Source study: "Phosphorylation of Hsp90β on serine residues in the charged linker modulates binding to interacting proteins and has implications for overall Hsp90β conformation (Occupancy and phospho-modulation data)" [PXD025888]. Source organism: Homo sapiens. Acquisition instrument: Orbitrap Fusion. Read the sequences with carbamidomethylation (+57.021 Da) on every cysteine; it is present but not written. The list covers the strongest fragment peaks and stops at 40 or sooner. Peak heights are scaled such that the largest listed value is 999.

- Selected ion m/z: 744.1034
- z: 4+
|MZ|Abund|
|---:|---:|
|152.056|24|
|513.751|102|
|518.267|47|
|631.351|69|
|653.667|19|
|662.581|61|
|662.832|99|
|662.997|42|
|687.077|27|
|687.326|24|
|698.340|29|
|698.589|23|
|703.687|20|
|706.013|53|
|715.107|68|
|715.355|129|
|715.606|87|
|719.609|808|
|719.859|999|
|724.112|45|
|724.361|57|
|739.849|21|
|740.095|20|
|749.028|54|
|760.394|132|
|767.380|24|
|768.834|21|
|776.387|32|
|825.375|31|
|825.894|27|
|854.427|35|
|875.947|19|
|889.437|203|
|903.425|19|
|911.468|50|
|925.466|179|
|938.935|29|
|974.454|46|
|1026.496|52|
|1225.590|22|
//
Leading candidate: LDNARQS[Phospho]AERNSNLVGAAHEELQQSR - 60%; alternatively LDNARQSAERNS[Phospho]NLVGAAHEELQQSR - 35%
The doubt is over which residue is modified.
Species: Homo sapiens
Observed mass: 2972.384 Da
Peak labels under the best match: 518.267 (y(4)) | 631.351 (y(5) +L) | 760.394 (y(6) +E) | 889.437 (y(7) +E) | 1026.496 (y(8) +H) | 513.751 (y(8)++) | 1225.590 (y(11) +GAA) | 662.832 (y(12)++ +V) | 703.687 (y(19)+++) | 687.077 (y(24)++++) | 768.834 (b(13)++) | 825.375 (b(14)++ +L) | 903.425 (b(16)++ +VG) | 938.935 (b(17)++ +A) | 974.454 (b(18)++ +A) | 767.380 (b(7)-H3PO4) | 854.427 (b(16)-H3PO4++) | 925.466 (b(18)-H3PO4++) | 719.609 (parent-H3PO4++++) | 739.849 (parent-NH3++++) | 687.326 (y(24)++++ 13C) | 719.859 (parent-H3PO4++++ 13C) | 740.095 (parent-NH3++++ 13C)